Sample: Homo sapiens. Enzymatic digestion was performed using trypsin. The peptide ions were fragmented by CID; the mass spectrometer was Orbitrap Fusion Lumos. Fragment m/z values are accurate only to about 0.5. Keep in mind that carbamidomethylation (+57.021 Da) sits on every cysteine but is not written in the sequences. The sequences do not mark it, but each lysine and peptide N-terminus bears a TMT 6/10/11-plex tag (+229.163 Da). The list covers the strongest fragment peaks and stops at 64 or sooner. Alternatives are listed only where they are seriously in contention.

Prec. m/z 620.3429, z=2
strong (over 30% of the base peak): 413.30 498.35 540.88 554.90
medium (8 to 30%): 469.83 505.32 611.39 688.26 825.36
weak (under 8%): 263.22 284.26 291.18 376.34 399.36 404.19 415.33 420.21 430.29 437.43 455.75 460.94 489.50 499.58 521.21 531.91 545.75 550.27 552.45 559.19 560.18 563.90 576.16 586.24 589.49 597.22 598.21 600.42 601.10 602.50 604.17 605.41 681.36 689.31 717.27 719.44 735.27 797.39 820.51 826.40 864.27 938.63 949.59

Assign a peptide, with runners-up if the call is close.
AEEEHLGIL, 0.99

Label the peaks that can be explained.
b7++ (498.35); b8++ (554.90); b5++ (413.30); b6++ (469.83); b5 (825.36); precursor-H2O++ (611.39); b4 (688.26); b3 (559.19); y4 (415.33); y6 (681.36); b5 13C (826.40); y5 (552.45); b3 13C (560.18); b4 13C (689.31)

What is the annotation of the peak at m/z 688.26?
m/z 688.26: b4, the first 4 residues (AEEE), charge 1+.

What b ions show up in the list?
b3, b4, b5, b6, b7 and b8.

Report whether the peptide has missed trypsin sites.
None present.

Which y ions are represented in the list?
y4, y5 and y6.